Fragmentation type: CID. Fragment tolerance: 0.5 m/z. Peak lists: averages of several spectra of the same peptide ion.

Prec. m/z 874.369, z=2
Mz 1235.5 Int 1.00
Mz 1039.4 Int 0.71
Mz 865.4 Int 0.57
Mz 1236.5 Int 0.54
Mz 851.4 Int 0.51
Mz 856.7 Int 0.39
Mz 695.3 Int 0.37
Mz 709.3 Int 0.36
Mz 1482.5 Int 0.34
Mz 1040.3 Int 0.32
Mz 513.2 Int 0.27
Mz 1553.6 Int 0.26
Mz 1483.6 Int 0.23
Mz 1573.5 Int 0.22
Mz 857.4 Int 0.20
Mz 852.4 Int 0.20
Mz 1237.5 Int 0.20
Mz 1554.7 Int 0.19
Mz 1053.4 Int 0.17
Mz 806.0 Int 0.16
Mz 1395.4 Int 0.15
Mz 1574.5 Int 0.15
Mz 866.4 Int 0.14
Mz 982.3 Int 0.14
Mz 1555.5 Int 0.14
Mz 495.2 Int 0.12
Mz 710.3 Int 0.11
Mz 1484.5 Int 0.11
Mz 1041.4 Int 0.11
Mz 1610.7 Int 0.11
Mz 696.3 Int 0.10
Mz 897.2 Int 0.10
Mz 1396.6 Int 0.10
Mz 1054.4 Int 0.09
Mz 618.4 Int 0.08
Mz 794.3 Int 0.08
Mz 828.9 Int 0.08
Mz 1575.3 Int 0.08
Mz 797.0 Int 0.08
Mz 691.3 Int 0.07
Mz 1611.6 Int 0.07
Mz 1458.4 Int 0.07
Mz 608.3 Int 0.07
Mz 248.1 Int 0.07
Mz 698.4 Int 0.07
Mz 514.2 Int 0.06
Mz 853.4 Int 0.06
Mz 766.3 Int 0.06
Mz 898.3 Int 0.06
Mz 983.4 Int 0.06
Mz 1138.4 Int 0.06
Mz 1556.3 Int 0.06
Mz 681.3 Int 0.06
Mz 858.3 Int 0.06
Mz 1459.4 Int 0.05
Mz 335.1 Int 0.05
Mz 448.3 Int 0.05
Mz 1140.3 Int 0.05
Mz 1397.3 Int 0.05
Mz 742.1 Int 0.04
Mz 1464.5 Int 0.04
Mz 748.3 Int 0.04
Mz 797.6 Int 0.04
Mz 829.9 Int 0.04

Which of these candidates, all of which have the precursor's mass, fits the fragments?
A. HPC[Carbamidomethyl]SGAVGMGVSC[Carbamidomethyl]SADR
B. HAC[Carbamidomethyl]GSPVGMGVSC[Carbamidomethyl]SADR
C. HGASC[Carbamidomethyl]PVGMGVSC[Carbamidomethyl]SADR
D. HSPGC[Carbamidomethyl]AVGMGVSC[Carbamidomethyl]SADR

C.

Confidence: very high, 99%
Labelled peaks: 448.3 (y4), 608.3 (y5 +C[Carbamidomethyl]), 695.3 (y6 +S), 794.3 (y7 +V), 851.4 (y8 +G), 982.3 (y9 +M), 1039.4 (y10 +G), 1138.4 (y11 +V), 1235.5 (y12 +P), 618.4 (y12^2), 1395.4 (y13 +C[Carbamidomethyl]), 698.4 (y13^2), 1482.5 (y14 +S), 742.1 (y14^2), 1553.6 (y15 +A), 1610.7 (y16 +G), 806.0 (y16^2), 513.2 (b5), 709.3 (b7 +PV), 766.3 (b8 +G), 897.2 (b9 +M), 1053.4 (b11 +GV), 1140.3 (b12 +S), 1458.4 (b15 +C[Carbamidomethyl]SA), 1573.5 (b16 +D), 1464.5 (y14-18), 248.1 (b3-18), 335.1 (b4-18), 495.2 (b5-18), 691.3 (b7-18), 748.3 (b8-18), 681.3 (a7), 865.4 (precursor-18^2), 514.2 (b5+i), 696.3 (y6+i), 710.3 (b7+i), 852.4 (y8+i), 898.3 (b9+i), 983.4 (y9+i), 1040.3 (y10+i), 1054.4 (b11+i), 1236.5 (y12+i), 1396.6 (y13+i), 1459.4 (b15+i), 1483.6 (y14+i), 1554.7 (y15+i), 1574.5 (b16+i), 1611.6 (y16+i)